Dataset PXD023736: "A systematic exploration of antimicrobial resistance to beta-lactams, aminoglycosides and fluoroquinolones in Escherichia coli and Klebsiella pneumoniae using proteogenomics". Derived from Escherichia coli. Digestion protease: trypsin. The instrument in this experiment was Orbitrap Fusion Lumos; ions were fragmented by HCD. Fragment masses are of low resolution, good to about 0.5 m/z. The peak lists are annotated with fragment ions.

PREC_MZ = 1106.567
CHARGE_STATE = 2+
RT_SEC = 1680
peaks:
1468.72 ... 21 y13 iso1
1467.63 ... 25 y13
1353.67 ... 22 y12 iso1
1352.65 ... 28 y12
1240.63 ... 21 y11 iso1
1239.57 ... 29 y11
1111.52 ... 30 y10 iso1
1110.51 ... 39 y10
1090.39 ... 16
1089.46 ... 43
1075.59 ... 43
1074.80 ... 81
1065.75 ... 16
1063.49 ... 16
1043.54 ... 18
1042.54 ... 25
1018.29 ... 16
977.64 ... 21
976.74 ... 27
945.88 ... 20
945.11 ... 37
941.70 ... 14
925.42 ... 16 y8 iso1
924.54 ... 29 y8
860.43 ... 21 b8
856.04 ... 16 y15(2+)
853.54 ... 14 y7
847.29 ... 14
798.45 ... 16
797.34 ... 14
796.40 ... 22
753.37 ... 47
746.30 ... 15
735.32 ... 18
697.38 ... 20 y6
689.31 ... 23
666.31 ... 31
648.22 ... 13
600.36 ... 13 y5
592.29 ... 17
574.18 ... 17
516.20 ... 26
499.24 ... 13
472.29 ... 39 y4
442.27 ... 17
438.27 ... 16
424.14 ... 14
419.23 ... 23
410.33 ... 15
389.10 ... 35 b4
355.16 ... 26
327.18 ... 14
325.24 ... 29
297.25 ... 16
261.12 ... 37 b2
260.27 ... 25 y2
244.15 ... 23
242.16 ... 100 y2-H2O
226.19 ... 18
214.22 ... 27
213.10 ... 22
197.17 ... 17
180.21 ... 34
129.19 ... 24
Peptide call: IM[+15.9949]AGIDKDIEGEARPQPDIK (prob. 99%)
Modifications: oxidation on M2
Elemental formula: C94H158N26O33S
Theoretical neutral mass: 2211.1205 Da
Backbone bonds with an ion: 13 of 19
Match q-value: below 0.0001
Organism: Escherichia coli
Precursor neutral mass: 2211.119 Da
Residues the ladder does not order: I1-M2, A3-G4, D6-K7, G11-E12, P17-D18, I19-K20